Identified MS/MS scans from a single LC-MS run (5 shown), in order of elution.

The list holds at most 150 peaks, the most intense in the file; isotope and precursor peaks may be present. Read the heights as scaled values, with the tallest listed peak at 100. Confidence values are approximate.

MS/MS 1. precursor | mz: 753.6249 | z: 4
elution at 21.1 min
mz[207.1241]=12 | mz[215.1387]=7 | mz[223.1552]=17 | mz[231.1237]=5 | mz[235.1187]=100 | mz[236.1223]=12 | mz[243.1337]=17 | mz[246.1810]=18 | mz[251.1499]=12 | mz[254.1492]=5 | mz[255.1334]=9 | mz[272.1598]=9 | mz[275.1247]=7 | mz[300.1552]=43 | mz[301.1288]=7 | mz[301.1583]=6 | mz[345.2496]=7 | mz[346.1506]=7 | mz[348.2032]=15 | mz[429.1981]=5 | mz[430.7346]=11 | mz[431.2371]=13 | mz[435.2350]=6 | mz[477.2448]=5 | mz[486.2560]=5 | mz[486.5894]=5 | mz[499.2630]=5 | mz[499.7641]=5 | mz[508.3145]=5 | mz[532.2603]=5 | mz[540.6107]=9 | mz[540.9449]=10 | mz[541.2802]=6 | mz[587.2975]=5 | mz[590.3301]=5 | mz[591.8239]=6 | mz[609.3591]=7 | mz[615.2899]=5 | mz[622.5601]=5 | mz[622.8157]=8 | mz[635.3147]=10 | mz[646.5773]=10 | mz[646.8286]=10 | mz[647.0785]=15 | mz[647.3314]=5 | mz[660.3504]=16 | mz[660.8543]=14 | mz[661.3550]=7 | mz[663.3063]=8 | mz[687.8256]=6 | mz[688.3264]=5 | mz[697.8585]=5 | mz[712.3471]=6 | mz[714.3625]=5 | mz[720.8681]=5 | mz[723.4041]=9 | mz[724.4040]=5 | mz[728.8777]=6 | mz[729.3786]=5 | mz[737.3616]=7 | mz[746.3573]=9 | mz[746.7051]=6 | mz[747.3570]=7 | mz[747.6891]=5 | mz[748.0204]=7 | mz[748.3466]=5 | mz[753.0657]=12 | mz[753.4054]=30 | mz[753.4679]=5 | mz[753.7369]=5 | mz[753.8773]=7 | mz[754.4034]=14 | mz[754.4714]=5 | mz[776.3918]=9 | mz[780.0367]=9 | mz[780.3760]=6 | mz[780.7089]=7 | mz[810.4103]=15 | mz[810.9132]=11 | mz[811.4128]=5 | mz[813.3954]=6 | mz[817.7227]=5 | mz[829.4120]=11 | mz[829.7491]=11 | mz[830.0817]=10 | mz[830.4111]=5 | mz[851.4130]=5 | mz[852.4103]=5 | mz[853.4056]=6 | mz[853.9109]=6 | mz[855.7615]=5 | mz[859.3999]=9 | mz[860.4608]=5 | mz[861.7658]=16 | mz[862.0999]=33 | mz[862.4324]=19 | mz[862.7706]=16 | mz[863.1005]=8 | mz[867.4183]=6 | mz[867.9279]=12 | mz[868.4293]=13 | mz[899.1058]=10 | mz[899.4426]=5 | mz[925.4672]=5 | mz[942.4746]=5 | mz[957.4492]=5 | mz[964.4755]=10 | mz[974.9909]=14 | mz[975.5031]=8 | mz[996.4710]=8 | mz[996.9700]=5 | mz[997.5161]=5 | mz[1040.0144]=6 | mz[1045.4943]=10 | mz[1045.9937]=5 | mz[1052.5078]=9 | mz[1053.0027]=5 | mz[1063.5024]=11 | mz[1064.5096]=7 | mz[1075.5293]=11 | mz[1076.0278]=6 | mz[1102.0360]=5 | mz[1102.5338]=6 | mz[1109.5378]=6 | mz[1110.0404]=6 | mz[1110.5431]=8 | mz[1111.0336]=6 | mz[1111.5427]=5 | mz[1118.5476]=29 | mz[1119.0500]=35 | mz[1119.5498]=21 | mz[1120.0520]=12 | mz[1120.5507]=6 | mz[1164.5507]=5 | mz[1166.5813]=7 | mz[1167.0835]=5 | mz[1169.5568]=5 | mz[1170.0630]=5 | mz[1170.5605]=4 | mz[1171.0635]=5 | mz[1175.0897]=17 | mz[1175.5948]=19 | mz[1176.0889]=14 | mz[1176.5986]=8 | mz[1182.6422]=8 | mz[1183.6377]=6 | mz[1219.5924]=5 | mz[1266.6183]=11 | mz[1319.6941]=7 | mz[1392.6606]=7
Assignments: [(246.1810, "y2"), (345.2496, "y3"), (508.3145, "y4"), (609.3591, "y5"), (723.4041, "y6"), (860.4608, "y7"), (430.7346, "y7++"), (997.5161, "y8"), (499.2630, "y8++"), (1182.6422, "y10"), (591.8239, "y10++"), (1319.6941, "y11"), (660.3504, "y11++"), (728.8777, "y12++"), (486.2560, "y12+++"), (810.4103, "y13++"), (540.6107, "y13+++"), (867.9279, "y14++"), (974.9909, "y16++"), (1118.5476, "y19++"), (1175.0897, "y20++"), (829.4120, "y21+++"), (861.7658, "y22+++"), (942.4746, "y24+++"), (300.1552, "b3"), (429.1981, "b4"), (663.3063, "b6"), (776.3918, "b7"), (1063.5024, "b10"), (532.2603, "b10++"), (1164.5507, "b11"), (1392.6606, "b13"), (1109.5378, "y19-H2O++"), (1166.5813, "y20-NH3++"), (1045.4943, "b10-H2O"), (687.8256, "b13-H2O++"), (272.1598, "a3"), (635.3147, "a6"), (207.1241, "int(PH-CO)"), (215.1387, "int(TL)"), (223.1552, "int(HI-CO)"), (235.1187, "int(PH)"), (243.1337, "int(LE)"), (251.1499, "int(HI)"), (275.1247, "int(HH)"), (301.1288, "int(YH)"), (348.2032, "int(PHI)"), (435.2350, "int(PHIS)"), (477.2448, "int(LEPH)"), (236.1223, "int(PH) isotope"), (301.1583, "b3 isotope"), (486.5894, "y12+++ isotope"), (499.7641, "y8++ isotope"), (540.9449, "y13+++ isotope"), (541.2802, "y13+++ 2nd isotope"), (660.8543, "y11++ isotope"), (661.3550, "y11++ 2nd isotope"), (688.3264, "b13-H2O++ isotope"), (724.4040, "y6 isotope"), (729.3786, "y12++ isotope"), (810.9132, "y13++ isotope"), (811.4128, "y13++ 2nd isotope"), (829.7491, "y21+++ isotope"), (830.0817, "y21+++ 2nd isotope"), (830.4111, "y21+++ 3rd isotope"), (862.0999, "y22+++ isotope"), (862.4324, "y22+++ 2nd isotope"), (862.7706, "y22+++ 3rd isotope"), (868.4293, "y14++ isotope"), (1064.5096, "b10 isotope"), (1110.0404, "y19-H2O++ isotope"), (1110.5431, "y19-H2O++ 2nd isotope"), (1119.0500, "y19++ isotope"), (1119.5498, "y19++ 2nd isotope"), (1120.0520, "y19++ 3rd isotope"), (1167.0835, "y20-NH3++ isotope"), (1175.5948, "y20++ isotope"), (1176.0889, "y20++ 2nd isotope"), (1176.5986, "y20++ 3rd isotope"), (1183.6377, "y10 isotope")]
Leading candidate: DALEPHISAETLDYHHGKHHNTYVVK 99%
Calculated mass: 3010.4686 Da | Share of listed intensity explained: 66% | From protein: Superoxide dismutase (sodB, B6ENP9)

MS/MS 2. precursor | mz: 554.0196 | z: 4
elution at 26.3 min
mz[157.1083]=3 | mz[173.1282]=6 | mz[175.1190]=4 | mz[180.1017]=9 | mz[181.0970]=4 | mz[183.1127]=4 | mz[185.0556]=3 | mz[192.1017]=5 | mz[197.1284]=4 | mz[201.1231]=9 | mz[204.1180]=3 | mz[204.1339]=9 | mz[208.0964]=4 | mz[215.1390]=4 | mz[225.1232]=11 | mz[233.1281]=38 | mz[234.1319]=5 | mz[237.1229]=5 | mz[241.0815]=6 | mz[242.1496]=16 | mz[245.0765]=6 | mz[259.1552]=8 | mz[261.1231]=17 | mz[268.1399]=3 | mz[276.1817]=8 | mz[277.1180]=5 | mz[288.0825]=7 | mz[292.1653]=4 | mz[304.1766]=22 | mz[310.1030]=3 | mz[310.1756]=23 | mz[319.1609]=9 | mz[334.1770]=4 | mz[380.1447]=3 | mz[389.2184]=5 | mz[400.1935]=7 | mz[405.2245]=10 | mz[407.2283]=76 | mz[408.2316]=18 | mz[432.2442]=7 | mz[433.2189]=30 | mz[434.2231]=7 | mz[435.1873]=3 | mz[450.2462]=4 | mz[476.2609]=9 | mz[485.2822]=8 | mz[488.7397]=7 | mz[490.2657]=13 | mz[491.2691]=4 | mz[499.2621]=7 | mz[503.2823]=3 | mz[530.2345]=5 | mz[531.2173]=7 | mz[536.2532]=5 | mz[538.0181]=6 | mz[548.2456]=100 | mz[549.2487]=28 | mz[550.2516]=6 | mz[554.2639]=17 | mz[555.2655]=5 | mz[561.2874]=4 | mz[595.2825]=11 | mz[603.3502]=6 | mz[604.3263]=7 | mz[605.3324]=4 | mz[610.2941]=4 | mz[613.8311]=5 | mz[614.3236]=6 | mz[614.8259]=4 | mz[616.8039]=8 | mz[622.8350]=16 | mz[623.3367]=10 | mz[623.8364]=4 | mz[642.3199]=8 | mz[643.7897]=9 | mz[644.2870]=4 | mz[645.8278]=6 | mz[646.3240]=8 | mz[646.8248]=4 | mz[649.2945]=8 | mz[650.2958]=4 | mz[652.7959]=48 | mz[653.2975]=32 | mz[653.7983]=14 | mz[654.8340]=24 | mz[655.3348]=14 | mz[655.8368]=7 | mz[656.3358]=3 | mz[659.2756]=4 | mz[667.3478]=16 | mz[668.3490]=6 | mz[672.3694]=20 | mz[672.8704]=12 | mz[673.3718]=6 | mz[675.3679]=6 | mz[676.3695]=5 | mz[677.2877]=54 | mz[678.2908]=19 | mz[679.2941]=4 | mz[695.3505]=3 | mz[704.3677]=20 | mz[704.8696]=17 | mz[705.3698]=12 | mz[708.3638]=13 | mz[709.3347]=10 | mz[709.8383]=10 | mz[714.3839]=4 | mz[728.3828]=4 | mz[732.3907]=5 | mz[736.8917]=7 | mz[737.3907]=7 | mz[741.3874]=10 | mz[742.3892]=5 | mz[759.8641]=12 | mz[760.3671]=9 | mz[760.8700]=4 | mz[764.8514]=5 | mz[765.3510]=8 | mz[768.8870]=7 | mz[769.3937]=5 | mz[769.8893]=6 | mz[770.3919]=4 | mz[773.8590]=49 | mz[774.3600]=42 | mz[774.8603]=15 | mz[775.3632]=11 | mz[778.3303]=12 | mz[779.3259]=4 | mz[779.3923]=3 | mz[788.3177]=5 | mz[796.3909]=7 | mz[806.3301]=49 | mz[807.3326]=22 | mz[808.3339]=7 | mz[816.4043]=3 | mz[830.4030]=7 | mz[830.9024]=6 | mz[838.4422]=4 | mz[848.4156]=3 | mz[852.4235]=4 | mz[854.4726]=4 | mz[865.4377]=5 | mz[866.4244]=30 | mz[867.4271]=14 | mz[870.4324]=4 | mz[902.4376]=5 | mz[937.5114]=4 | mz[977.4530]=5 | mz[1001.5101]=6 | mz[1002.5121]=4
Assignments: [(310.1756, "y2"), (407.2283, "y3"), (204.1180, "y3++"), (667.3478, "y5"), (334.1770, "y5++"), (796.3909, "y6"), (654.8340, "y10++"), (704.3677, "y11++"), (768.8870, "y12++"), (304.1766, "b2"), (433.2189, "b3"), (548.2456, "b4"), (677.2877, "b5"), (806.3301, "b6"), (595.2825, "b9++"), (652.7959, "b10++"), (709.3347, "b11++"), (773.8590, "b12++"), (830.4030, "b13++"), (292.1653, "y2-H2O"), (389.2184, "y3-H2O"), (490.2657, "y4-CH4SO"), (536.2532, "y4-H2O"), (603.3502, "y5-CH4SO"), (732.3907, "y6-CH4SO"), (622.8350, "y10-CH4SO++"), (645.8278, "y10-H2O++"), (646.3240, "y10-NH3++"), (672.3694, "y11-CH4SO++"), (736.8917, "y12-CH4SO++"), (530.2345, "b4-H2O"), (531.2173, "b4-NH3"), (659.2756, "b5-H2O"), (788.3177, "b6-H2O"), (643.7897, "b10-H2O++"), (764.8514, "b12-H2O++"), (765.3510, "b12-NH3++"), (276.1817, "a2"), (405.2245, "a3"), (649.2945, "a5"), (778.3303, "a6"), (538.0181, "precursor-CH4SO++++"), (233.1281, "int(PY-CO)"), (245.0765, "int(ED)"), (261.1231, "int(PY)"), (277.1180, "int(FE)"), (400.1935, "int(QRD)"), (499.2621, "int(VQRD)"), (234.1319, "int(PY-CO) isotope"), (408.2316, "y3 isotope"), (434.2231, "b3 isotope"), (491.2691, "y4-CH4SO isotope"), (549.2487, "b4 isotope"), (550.2516, "b4 2nd isotope"), (623.3367, "y10-CH4SO++ isotope"), (623.8364, "y10-CH4SO++ 2nd isotope"), (644.2870, "b10-H2O++ isotope"), (646.8248, "y10-NH3++ isotope"), (650.2958, "a5 isotope"), (653.2975, "b10++ isotope"), (653.7983, "b10++ 2nd isotope"), (655.3348, "y10++ isotope"), (655.8368, "y10++ 2nd isotope"), (656.3358, "y10++ 3rd isotope"), (668.3490, "y5 isotope"), (672.8704, "y11-CH4SO++ isotope"), (673.3718, "y11-CH4SO++ 2nd isotope"), (678.2908, "b5 isotope"), (679.2941, "b5 2nd isotope"), (704.8696, "y11++ isotope"), (705.3698, "y11++ 2nd isotope"), (709.8383, "b11++ isotope"), (737.3907, "y12-CH4SO++ isotope"), (769.3937, "y12++ isotope"), (769.8893, "y12++ 2nd isotope"), (770.3919, "y12++ 3rd isotope"), (774.3600, "b12++ isotope"), (774.8603, "b12++ 2nd isotope"), (775.3632, "b12++ 3rd isotope"), (807.3326, "b6 isotope"), (808.3339, "b6 2nd isotope"), (830.9024, "b13++ isotope")]
Leading candidate: RFEDEEVQRDIEIM(+15.99)PYK 99%
Calculated mass: 2212.0470 Da | Share of listed intensity explained: 74% | From protein: Chaperone protein DnaK (dnaK, B6EKA1)

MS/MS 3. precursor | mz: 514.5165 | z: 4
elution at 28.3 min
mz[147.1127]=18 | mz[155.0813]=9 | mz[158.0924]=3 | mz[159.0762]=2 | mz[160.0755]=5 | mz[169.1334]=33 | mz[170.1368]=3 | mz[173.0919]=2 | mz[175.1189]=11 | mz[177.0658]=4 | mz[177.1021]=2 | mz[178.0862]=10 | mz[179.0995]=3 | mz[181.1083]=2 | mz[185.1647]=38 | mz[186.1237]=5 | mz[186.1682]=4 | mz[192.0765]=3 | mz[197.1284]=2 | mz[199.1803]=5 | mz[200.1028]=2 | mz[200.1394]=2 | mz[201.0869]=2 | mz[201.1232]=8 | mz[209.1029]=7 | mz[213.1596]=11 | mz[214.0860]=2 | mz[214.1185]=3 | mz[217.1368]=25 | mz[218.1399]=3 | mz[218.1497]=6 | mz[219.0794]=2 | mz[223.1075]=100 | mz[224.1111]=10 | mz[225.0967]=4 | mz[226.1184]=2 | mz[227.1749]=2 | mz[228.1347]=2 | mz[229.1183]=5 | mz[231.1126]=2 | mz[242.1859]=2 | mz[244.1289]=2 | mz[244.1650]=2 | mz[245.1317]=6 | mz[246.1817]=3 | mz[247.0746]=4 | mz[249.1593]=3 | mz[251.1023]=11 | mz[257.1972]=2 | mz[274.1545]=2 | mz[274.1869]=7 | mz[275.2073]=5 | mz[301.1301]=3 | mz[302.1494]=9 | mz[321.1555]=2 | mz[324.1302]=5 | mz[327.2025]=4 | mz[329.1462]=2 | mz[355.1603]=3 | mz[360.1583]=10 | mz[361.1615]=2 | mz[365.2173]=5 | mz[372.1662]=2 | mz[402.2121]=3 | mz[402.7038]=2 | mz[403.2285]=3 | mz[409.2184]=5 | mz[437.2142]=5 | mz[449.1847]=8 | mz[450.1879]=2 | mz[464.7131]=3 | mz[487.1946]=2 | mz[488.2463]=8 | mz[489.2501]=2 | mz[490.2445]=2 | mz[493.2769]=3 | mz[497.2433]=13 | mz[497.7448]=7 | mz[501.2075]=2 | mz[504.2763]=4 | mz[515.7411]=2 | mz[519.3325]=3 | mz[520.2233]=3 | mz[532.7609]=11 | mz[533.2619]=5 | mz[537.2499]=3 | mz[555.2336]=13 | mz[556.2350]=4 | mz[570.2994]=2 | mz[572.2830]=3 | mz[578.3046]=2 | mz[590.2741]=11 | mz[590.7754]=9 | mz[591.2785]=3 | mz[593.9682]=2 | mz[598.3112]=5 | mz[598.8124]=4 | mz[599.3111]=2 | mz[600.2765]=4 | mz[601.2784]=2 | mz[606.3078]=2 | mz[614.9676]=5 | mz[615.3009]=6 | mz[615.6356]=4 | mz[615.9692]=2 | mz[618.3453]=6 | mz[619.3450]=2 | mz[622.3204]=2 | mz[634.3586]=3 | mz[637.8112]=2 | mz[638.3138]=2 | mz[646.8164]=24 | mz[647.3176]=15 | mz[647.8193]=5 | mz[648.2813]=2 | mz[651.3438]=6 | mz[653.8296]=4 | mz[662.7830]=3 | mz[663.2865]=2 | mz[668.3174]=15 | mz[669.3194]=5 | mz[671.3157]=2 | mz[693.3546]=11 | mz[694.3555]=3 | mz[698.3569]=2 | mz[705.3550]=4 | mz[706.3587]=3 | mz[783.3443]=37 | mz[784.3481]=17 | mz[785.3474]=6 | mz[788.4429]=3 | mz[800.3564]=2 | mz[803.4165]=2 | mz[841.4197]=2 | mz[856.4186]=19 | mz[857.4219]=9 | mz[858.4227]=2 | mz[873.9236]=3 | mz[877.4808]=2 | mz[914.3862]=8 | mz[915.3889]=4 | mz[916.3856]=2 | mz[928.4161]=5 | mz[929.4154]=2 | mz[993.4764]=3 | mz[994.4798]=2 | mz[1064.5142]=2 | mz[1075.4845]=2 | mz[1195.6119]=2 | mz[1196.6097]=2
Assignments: [(147.1127, "y1"), (275.2073, "y2"), (519.3325, "y4"), (634.3586, "y5"), (877.4808, "y7"), (1195.6119, "y11"), (598.3112, "y11++"), (437.2142, "y16++++"), (614.9676, "y17+++"), (213.1596, "b2"), (257.1972, "y2-H2O"), (653.8296, "y12-NH3++"), (185.1647, "a2"), (186.1682, "a2 isotope"), (598.8124, "y11++ isotope"), (599.3111, "y11++ 2nd isotope"), (615.3009, "y17+++ isotope"), (615.6356, "y17+++ 2nd isotope"), (615.9692, "y17+++ 3rd isotope"), (1196.6097, "y11 isotope")]
Leading candidate: VIPGFM(+15.99)AQGGGFDKDMLKK 90%
Calculated mass: 2054.0329 Da | Share of listed intensity explained: 14% | From protein: Peptidyl-prolyl cis-trans isomerase (rotA, B6EIB9)

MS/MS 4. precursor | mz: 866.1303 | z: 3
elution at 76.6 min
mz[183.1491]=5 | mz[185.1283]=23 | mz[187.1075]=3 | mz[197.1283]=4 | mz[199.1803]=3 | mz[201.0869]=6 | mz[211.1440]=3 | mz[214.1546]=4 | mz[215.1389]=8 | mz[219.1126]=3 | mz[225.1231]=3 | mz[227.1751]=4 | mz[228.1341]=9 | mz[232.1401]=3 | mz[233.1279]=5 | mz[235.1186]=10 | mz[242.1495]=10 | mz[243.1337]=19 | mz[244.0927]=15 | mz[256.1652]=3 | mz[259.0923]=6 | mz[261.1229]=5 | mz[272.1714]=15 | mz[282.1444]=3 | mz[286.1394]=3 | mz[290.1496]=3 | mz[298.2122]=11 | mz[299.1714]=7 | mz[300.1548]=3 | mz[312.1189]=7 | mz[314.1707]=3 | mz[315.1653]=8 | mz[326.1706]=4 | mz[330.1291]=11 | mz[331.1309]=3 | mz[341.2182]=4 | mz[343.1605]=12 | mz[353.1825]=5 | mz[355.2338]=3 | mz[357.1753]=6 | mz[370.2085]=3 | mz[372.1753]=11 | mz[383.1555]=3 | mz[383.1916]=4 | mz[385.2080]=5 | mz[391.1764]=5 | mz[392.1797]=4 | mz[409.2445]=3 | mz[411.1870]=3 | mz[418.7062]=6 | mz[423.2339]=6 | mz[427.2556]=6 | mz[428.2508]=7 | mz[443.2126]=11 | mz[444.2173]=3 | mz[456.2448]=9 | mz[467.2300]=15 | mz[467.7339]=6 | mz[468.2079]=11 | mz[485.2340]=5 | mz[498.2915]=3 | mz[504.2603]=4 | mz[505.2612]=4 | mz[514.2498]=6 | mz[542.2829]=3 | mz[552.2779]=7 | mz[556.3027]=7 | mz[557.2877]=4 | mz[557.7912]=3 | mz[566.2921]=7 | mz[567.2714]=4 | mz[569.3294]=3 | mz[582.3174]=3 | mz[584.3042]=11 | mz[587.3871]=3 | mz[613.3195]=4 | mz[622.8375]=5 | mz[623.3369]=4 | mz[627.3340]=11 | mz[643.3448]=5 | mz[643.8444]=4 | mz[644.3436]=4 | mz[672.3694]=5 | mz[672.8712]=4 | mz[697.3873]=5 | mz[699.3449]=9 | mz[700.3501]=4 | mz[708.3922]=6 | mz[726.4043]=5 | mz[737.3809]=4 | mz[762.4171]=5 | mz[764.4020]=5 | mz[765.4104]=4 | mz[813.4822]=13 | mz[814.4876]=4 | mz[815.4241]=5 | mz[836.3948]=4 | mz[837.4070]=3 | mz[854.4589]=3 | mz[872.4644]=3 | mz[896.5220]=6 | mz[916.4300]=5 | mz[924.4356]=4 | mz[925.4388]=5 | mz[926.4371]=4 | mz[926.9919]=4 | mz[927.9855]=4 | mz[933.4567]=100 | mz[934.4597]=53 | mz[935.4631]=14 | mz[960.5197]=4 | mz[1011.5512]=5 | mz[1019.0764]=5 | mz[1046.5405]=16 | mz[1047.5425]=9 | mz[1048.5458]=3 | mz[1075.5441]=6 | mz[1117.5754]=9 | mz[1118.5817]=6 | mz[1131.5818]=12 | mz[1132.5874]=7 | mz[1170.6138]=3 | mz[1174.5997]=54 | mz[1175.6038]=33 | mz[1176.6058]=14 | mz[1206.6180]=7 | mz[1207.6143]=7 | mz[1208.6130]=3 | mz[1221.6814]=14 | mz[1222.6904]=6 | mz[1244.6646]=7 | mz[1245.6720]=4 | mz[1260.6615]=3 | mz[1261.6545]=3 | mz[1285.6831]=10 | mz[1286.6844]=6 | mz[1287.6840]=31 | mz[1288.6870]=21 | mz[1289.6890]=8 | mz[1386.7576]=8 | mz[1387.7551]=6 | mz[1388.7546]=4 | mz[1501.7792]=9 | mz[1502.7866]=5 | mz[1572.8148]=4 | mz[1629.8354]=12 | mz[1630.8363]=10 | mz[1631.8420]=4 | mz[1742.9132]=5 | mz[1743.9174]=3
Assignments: [(423.2339, "y3"), (552.2779, "y4"), (699.3449, "y5"), (418.7062, "y6++"), (933.4567, "y7"), (467.2300, "y7++"), (1046.5405, "y8"), (1117.5754, "y9"), (1174.5997, "y10"), (1287.6840, "y11"), (1386.7576, "y12"), (1501.7792, "y13"), (1572.8148, "y14"), (1629.8354, "y15"), (815.4241, "y15++"), (1742.9132, "y16"), (185.1283, "b2"), (298.2122, "b3"), (427.2556, "b4"), (556.3027, "b5"), (627.3340, "b6"), (726.4043, "b7"), (854.4589, "b8"), (916.4300, "y7-NH3"), (926.9919, "y17-H2O++"), (409.2445, "b4-H2O"), (708.3922, "b7-H2O"), (183.1491, "int(IP-CO)"), (199.1803, "int(LL-CO)"), (201.0869, "int(EA)"), (211.1440, "int(IP)"), (214.1546, "int(QL-CO)"), (215.1389, "int(LE-CO)"), (225.1231, "int(LE-H2O)"), (227.1751, "int(LL)"), (228.1341, "int(VQ)"), (235.1186, "int(PH)"), (242.1495, "int(QL)"), (243.1337, "int(LE)"), (244.0927, "int(GAD)"), (259.0923, "int(EE)"), (282.1444, "int(EAV-H2O)"), (286.1394, "int(ADV)"), (299.1714, "int(AVQ)"), (300.1548, "int(EAV)"), (312.1189, "int(EEA-H2O)"), (330.1291, "int(EEA)"), (341.2182, "int(VQL)"), (343.1605, "int(GADV)"), (355.2338, "int(IGAI)"), (357.1753, "int(LGAD)"), (370.2085, "int(QLGA)"), (372.1753, "int(LEE)"), (385.2080, "int(DVIG)"), (443.2126, "int(LEEA)"), (331.1309, "int(EEA) isotope"), (444.2173, "int(LEEA) isotope"), (467.7339, "y7++ isotope"), (700.3501, "y5 isotope"), (934.4597, "y7 isotope"), (935.4631, "y7 2nd isotope"), (1047.5425, "y8 isotope"), (1048.5458, "y8 2nd isotope"), (1118.5817, "y9 isotope"), (1175.6038, "y10 isotope"), (1176.6058, "y10 2nd isotope"), (1288.6870, "y11 isotope"), (1289.6890, "y11 2nd isotope"), (1387.7551, "y12 isotope"), (1388.7546, "y12 2nd isotope"), (1502.7866, "y13 isotope"), (1630.8363, "y15 isotope"), (1631.8420, "y15 2nd isotope"), (1743.9174, "y16 isotope")]
Leading candidate: ALLEEAVQLGADVIGAIPHFEFTR 99%
Calculated mass: 2595.3697 Da | Share of listed intensity explained: 67% | From protein: Cytosine deaminase (codA, B6ENH3)

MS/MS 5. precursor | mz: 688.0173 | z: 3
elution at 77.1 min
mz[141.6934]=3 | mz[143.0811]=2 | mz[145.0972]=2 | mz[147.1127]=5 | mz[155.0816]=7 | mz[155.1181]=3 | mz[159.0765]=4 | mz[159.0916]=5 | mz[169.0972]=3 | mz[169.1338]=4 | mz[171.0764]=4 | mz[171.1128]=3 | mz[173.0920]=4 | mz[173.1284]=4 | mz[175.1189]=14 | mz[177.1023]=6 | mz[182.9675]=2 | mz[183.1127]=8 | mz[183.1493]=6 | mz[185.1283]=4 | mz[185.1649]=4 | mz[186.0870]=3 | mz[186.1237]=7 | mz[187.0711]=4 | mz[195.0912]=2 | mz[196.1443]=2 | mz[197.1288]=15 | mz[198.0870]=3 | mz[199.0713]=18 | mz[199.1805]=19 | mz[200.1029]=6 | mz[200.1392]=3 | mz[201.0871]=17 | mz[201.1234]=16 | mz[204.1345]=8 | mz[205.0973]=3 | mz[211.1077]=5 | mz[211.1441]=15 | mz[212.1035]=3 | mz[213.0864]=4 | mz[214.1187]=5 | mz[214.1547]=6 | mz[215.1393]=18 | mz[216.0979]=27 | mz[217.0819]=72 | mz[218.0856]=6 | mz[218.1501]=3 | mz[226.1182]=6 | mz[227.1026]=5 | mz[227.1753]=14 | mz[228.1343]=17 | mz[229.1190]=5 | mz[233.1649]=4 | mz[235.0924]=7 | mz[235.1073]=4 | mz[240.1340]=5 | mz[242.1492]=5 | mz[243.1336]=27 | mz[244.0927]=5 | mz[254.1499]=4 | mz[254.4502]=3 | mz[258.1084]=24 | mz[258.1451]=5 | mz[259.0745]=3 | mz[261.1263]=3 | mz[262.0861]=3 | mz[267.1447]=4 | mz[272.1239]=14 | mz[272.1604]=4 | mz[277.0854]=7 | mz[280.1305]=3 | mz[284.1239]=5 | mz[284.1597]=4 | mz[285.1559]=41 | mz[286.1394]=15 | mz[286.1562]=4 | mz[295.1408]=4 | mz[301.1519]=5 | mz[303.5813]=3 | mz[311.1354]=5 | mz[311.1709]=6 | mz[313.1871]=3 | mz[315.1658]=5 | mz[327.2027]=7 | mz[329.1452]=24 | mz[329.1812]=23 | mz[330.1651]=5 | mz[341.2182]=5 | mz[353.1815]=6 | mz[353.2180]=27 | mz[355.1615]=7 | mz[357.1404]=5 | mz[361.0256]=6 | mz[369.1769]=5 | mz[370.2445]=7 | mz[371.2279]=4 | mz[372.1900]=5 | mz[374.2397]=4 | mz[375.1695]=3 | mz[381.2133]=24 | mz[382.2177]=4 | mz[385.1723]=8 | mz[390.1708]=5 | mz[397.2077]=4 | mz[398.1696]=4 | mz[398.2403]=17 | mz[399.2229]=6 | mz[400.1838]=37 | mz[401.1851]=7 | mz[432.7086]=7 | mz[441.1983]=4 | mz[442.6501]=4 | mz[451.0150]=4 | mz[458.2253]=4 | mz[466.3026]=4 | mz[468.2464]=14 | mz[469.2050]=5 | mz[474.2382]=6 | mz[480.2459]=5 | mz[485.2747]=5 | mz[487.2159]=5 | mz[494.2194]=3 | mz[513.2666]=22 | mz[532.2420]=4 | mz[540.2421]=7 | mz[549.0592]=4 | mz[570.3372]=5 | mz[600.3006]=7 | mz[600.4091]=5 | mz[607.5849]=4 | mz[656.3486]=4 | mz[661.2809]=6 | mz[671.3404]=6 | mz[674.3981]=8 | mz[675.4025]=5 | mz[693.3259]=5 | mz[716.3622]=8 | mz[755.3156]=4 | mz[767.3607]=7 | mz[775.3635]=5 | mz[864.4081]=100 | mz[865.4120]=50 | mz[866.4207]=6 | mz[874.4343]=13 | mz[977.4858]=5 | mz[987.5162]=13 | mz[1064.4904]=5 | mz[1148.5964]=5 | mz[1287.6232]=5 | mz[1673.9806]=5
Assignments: [(235.0924, "y2"), (258.1084, "b3"), (329.1452, "b4"), (400.1838, "b5"), (513.2666, "b6"), (600.3006, "b7"), (671.3404, "b8"), (1287.6232, "b13"), (217.0819, "y2-H2O"), (330.1651, "y3-H2O"), (458.2253, "y4-H2O"), (311.1354, "b4-H2O"), (301.1519, "a4"), (372.1900, "a5"), (485.2747, "a6"), (218.0856, "y2-H2O isotope"), (401.1851, "b5 isotope")]
Leading candidate: GAEAALSALEM(+15.99)INVLSQIES 90%
Calculated mass: 2061.0300 Da | Share of listed intensity explained: 19% | From protein: 6,7-dimethyl-8-ribityllumazine synthase (ribH, B6EI99)

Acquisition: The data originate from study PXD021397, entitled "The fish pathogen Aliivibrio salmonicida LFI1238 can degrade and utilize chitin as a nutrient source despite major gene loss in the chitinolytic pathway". Species: Aliivibrio salmonicida LFI1238. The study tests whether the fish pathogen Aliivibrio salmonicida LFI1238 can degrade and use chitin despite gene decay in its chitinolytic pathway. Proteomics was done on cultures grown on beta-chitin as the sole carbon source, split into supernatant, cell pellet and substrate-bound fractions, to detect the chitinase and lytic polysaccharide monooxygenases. Conditions of this sample: strain: LFI1238; medium: minimal medium with 1% beta-chitin as sole carbon source; time: mid-exponential phase. Cleavage enzyme: trypsin. Spectra were recorded on Q Exactive using HCD fragmentation.